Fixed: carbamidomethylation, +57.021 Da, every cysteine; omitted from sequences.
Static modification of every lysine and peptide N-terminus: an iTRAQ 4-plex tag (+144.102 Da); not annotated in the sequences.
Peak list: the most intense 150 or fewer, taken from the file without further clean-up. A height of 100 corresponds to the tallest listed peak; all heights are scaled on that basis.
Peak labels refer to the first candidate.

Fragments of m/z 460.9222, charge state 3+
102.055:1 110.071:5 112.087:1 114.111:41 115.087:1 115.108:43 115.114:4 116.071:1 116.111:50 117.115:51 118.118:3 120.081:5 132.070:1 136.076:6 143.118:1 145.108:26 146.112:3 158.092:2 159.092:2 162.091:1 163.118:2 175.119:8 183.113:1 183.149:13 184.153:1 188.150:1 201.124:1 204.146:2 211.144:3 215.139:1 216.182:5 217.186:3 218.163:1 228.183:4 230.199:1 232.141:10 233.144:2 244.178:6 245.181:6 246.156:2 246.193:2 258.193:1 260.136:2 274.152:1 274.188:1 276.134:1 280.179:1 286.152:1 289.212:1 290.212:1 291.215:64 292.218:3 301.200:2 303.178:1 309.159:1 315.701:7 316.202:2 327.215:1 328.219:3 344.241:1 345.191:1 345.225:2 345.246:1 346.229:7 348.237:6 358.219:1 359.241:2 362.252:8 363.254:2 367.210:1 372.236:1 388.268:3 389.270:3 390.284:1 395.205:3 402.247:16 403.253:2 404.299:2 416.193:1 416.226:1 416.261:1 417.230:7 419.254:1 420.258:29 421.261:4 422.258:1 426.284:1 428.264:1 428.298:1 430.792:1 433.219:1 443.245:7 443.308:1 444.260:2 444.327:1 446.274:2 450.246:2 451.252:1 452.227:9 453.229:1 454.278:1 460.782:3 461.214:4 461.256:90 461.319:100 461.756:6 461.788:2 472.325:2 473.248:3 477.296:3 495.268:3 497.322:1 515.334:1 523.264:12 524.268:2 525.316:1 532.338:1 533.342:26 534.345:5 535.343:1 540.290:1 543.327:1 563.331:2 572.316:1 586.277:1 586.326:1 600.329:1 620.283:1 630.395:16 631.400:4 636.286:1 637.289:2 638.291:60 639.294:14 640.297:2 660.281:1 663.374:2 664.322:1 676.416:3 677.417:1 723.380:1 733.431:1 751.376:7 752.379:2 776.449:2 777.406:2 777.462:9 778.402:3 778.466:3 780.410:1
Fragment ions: 291.215 -> y1+, 420.258 -> y2+, 533.342 -> y3+, 630.395 -> y4+, 315.701 -> y4++, 232.141 -> b1+, 395.205 -> b2+, 452.227 -> b3+, 523.264 -> b4+, 638.291 -> b5+, 751.376 -> b6+, 274.188 -> y1-NH3+, 402.247 -> y2-H2O+, 515.334 -> y3-H2O+, 620.283 -> b5-H2O+, 204.146 -> a1+, 367.210 -> a2+, 495.268 -> a4+, 723.380 -> a6+, 183.149 -> int(LP-CO), 211.144 -> int(LP), 102.055 -> imm. E, 136.076 -> imm. Y, 145.108 -> tag ion, 114.111 -> reporter ion, 115.108 -> reporter ion, 115.114 -> reporter ion, 116.111 -> reporter ion, 117.115 -> reporter ion, 118.118 -> reporter ion isotope, 146.112 -> tag ion isotope, 184.153 -> int(LP-CO) isotope, 233.144 -> b1+ isotope, 292.218 -> y1+ isotope, 316.202 -> y4++ isotope, 403.253 -> y2-H2O+ isotope, 421.261 -> y2+ isotope, 453.229 -> b3+ isotope, 524.268 -> b4+ isotope, 534.345 -> y3+ isotope, 631.400 -> y4+ isotope, 639.294 -> b5+ isotope, 640.297 -> b5+ 2nd isotope, 752.379 -> b6+ isotope
Likeliest peptide: SYGADLPLEK
Reliability: fairly high, 90%
Other candidates: none found
Matched intensity: 57%
Order taken from the database: none

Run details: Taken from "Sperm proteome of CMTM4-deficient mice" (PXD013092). The material is from Mus musculus. Recorded for this sample: material: sperm; itraq mix: Cmtm4 knockout and wild type. The proteins had been digested by trypsin. Mass spectrometer: Q Exactive.